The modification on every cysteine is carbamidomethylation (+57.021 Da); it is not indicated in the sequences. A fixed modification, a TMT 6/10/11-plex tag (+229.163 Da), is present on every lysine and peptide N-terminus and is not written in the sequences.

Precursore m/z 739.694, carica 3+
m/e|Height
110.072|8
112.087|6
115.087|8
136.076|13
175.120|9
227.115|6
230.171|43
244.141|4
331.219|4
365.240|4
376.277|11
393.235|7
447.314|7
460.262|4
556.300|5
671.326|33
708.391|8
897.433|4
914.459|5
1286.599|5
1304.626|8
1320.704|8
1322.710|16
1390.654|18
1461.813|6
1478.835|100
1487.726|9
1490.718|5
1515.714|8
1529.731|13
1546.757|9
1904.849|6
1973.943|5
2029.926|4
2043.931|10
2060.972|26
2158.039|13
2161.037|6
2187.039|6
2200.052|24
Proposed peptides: {"YYDSRPGGYGYGYGR(me)SR": 0.35}
Peak labels:
112.087,immonium R-NH3
136.076,immonium Y
175.120,y1
230.171,tag ion
244.141,y2-H2O
365.240,a1
393.235,b1
556.300,b2
671.326,b3
897.433,b5-NH3
914.459,b5
1286.599,y12-NH3
1529.731,y14-NH3
1546.757,y14

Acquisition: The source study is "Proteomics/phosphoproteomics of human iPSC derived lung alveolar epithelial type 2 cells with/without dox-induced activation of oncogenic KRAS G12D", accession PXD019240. The sample under study is from Homo sapiens. Sample conditions: strain: iPSC line with NKX2-1 GFP and SFTPC tdTomato reporters; material: iPSC-derived alveolar epithelial type 2 cells; genotype: doxycycline-inducible KRAS G12D in AAVS1; extract: whole proteome; tmt mix: doxycycline vs vehicle. Proteins were subjected to digestion with trypsin. The peptides were measured on Q Exactive HF-X. Fragment peaks have been charge-reduced to 1+ wherever their charge could be determined.